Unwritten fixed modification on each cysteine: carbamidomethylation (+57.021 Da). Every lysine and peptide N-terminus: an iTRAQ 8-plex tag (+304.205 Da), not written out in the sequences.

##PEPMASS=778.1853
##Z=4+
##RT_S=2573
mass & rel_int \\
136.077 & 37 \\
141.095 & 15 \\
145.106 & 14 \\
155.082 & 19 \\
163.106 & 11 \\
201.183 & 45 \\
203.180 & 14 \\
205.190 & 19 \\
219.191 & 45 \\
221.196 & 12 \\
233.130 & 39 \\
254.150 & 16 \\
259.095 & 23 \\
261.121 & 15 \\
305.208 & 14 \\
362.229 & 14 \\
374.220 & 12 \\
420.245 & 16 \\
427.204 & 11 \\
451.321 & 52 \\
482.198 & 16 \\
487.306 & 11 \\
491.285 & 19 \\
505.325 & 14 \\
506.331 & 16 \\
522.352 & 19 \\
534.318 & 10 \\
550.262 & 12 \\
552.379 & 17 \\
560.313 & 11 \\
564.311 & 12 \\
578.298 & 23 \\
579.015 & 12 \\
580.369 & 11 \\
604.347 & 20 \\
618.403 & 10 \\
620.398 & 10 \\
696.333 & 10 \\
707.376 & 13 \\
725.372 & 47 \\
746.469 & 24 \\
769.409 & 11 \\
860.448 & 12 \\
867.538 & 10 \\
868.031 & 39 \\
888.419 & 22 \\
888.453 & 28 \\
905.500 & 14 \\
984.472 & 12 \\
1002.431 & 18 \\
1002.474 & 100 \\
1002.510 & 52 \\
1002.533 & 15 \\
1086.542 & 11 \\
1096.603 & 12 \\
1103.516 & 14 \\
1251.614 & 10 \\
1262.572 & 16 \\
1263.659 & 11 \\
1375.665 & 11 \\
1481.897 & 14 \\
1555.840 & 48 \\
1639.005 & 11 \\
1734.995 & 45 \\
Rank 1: GESFYNPYIPGVLEELNKK
Probability: 99%
Next best: nothing close
Modified residues: only the fixed ones
Chemical formula: C123[13C]21H225N32[15N]3O40
Precursor mass error: -4.6 ppm
Share of listed intensity explained: 36%
Cleavages seen: 11 of 18
Observed mass: 3108.712 Da
Order taken from the database: P7-Y8, P10-V12, L13-E14, E15-K18
Fragment annotation: 451.321 y1, 620.398 y5^2, 1481.897 y7, 868.031 y10^2, 579.015 y10^3, 362.229 b1, 491.285 b2, 578.298 b3, 725.372 b4, 888.453 b5, 1002.474 b6, 1262.572 b8, 1375.665 b9, 707.376 b4-H2O, 984.472 b6-H2O, 254.150 int. PGV, 136.077 immonium Y, 305.208 cleaved tag

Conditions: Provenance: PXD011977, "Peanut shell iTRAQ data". Sample origin: Arachis hypogaea. Recorded for this sample: run type: fraction series; material: shell; extract: high-pH reversed-phase peptide fraction; itraq channels: mixed treatment conditions. The proteins had been digested by trypsin. Data were collected on TripleTOF 5600.